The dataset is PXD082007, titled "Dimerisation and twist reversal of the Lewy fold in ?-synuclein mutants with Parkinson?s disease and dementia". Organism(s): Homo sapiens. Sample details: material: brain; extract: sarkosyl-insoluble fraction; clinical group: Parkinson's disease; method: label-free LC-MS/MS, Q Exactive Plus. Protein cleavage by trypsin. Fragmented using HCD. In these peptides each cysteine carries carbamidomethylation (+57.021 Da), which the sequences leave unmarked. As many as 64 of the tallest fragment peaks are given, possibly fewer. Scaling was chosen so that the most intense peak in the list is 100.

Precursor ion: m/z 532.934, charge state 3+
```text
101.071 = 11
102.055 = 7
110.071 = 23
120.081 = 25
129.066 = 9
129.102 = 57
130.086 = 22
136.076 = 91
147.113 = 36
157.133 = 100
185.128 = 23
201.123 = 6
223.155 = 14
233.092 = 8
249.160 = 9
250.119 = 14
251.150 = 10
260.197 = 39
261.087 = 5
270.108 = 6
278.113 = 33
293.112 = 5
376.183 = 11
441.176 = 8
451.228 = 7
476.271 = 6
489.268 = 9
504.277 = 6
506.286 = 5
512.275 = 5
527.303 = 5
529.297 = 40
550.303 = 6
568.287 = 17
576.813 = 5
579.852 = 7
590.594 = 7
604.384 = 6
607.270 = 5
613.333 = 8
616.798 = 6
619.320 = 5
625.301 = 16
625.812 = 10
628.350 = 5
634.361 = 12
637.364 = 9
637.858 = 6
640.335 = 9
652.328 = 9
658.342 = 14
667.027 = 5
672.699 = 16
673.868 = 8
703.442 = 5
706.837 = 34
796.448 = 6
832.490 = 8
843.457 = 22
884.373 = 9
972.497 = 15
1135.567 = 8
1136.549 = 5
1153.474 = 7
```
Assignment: ALYNYEGKEPGDLK
Conf.: firm, 99%
Alternative assignments: n/a
Modified residues: none; Elemental formula: C72H109N17O24; Calculated monoisotopic mass: 1595.7831 Da; Bond coverage: 8 of 13; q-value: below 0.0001; From protein: E3 ubiquitin-protein ligase SH3RF1 (SH3RF1, Q7Z6J0); Residues: 141-154; Taxon: Homo sapiens; Precursor neutral mass: 1595.780 Da; Order taken from the database: A1-L2, Y3-N4, G7-K8, P10-D12
Peak annotations: 147.113 y1, 260.197 y2, 529.297 y5, 658.342 y6, 843.457 y8, 972.497 y9, 1135.567 y10, 568.287 y10^2, 706.837 y12^2, 185.128 b2, 625.301 b5, 129.102 y1-H2O, 130.086 y1-NH3, 512.275 y5-NH3, 640.335 y6-H2O, 616.798 y11-NH3^2, 157.133 a2, 250.119 internal YN-CO, 270.108 internal PGD, 278.113 internal YN, 293.112 internal YE, 441.176 internal YNY, 102.055 Imm-E, 136.076 Imm-Y